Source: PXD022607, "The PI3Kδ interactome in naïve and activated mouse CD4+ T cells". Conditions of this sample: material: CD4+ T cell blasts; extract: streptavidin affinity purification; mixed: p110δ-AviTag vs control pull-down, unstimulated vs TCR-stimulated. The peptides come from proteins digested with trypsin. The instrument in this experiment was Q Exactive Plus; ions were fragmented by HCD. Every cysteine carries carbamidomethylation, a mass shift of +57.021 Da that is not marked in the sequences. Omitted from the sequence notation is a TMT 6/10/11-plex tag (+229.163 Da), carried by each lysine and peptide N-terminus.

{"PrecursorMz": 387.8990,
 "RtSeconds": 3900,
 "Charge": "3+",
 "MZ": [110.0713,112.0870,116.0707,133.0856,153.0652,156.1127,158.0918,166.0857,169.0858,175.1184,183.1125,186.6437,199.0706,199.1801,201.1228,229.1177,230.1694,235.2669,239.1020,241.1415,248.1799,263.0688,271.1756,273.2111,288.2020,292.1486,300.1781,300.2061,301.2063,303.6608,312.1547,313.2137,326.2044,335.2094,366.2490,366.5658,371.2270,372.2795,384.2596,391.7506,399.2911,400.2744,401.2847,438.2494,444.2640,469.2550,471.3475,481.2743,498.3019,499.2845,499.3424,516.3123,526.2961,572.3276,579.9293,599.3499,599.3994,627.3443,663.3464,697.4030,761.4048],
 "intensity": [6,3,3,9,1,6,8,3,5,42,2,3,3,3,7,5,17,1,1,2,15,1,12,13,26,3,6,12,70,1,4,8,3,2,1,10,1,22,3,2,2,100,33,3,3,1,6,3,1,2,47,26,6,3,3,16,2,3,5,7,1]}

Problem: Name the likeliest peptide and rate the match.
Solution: AVVM(ox)DLLR (0.99)

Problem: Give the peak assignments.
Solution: [(112.0870, "R-NH3 immonium"), (158.0918, "y(1)-NH3"), (175.1184, "y(1)"), (201.1228, "int(DL-CO)"), (229.1177, "int(DL)"), (230.1694, "whole tag"), (263.0688, "int(M(ox)D)"), (271.1756, "y(2)-NH3"), (273.2111, "a(1)"), (288.2020, "y(2)"), (301.2063, "b(1)"), (366.5658, "p-CH4SO^3+"), (372.2795, "a(2)"), (384.2596, "y(3)-NH3"), (400.2744, "b(2)"), (401.2847, "y(3)"), (471.3475, "a(3)"), (498.3019, "y(4)-H2O"), (499.2845, "y(4)-NH3"), (499.3424, "b(3)"), (516.3123, "y(4)"), (599.3499, "y(5)-CH4SO"), (663.3464, "y(5)"), (697.4030, "b(5)-CH4SO"), (761.4048, "b(5)")]

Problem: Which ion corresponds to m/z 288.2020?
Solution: m/z 288.2020 corresponds to y(2), i.e. the last 2 residues (LR), charge 1+.

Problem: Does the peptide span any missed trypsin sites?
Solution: None were missed.